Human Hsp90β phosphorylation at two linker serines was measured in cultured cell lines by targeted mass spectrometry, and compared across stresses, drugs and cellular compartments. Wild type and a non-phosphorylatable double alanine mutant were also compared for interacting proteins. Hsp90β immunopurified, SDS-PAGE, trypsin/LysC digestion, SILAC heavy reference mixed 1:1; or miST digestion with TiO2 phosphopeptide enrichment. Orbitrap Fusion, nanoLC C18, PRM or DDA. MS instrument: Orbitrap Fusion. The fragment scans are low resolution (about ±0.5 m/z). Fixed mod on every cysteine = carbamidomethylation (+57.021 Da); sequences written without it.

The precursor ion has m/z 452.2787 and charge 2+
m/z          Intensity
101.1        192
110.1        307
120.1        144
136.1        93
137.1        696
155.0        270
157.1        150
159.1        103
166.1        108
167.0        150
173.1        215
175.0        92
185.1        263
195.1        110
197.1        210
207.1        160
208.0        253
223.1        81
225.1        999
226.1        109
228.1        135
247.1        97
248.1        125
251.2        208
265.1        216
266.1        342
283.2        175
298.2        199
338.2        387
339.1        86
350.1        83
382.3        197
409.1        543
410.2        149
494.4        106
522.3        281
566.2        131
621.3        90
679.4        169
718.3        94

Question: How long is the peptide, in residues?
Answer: 8 residues long.

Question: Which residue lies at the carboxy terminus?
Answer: K, lysine.

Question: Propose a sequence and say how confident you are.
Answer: SHLAIVQK(+8.01) (prob. 0.99)

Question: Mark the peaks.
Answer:
mz,ion
155.0,y1
283.2,y2
382.3,y3
248.1,y4++
566.2,y5
679.4,y6
225.1,b2
338.2,b3
409.1,b4
522.3,b5
621.3,b6
137.1,y1-H2O
265.1,y2-H2O
266.1,y2-NH3
207.1,b2-H2O
197.1,a2
110.1,imm. H
410.2,b4 iso1

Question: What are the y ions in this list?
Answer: y1, y2, y3, y4, y5 and y6.

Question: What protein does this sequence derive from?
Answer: Metal transporter CNNM3 (CNNM3, Q8NE01), residues 411 to 418 (not unique: other genes encoding it, 1).